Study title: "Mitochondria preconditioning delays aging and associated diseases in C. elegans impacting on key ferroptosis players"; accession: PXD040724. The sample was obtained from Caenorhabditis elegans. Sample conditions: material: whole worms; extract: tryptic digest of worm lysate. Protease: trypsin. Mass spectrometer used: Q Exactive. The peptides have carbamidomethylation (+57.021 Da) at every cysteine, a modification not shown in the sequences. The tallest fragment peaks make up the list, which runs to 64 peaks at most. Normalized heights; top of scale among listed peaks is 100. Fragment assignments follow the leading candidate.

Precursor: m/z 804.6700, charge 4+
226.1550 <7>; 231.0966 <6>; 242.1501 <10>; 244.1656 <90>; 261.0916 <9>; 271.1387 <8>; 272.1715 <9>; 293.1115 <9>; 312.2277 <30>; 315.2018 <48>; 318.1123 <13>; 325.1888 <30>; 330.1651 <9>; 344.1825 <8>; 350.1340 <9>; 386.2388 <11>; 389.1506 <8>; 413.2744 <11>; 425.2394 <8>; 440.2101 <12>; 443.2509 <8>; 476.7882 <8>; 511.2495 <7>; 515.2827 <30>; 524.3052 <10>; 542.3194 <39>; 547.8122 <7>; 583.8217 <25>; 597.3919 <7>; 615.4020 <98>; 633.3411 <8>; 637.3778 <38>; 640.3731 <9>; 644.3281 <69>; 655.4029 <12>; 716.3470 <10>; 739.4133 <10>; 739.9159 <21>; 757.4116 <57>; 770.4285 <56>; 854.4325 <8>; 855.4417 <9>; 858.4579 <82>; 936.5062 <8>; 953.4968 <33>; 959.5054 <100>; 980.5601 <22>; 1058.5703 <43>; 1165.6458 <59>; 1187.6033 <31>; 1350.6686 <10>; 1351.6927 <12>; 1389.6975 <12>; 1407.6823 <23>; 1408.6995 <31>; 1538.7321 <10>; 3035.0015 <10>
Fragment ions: y2+ at 244.1656, y3+ at 315.2018, y4+ at 386.2388, y5+ at 515.2827, y6+ at 644.3281, y7+ at 757.4116, y8+ at 858.4579, y9+ at 959.5054, y10+ at 1058.5703, y11+ at 1187.6033, y12+ at 1350.6686, y13+ at 1407.6823, b3+ at 312.2277, b4+ at 413.2744, b5+ at 542.3194, b6+ at 655.4029, b7+ at 770.4285, b9+ at 980.5601, b11+ at 1165.6458, y2-H2O+ at 226.1550, y13-H2O+ at 1389.6975, b5-H2O+ at 524.3052, internal-TE at 231.0966, internal-LQ at 242.1501, internal-ME at 261.0916, internal-QAA at 271.1387, internal-YE at 293.1115, internal-MEG at 318.1123, internal-PIN at 325.1888, internal-VTE at 330.1651, internal-TEI at 344.1825, internal-EGY at 350.1340, internal-AMEG at 389.1506, internal-DPIN at 440.2101, internal-IVTE at 443.2509
Peptide matches:
  VIVTEIDPINALQAAMEGYEVTTLEEAAPK 0.99
Modifications: none
Chemical formula: C142H231N33O49S
Mass error: +5.9 ppm
Share of listed intensity explained: 72%
Backbone bonds with an ion: 19 of 29
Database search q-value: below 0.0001
Protein: Adenosylhomocysteinase (ahcy-1, P27604)
Observed mass: 3214.651 Da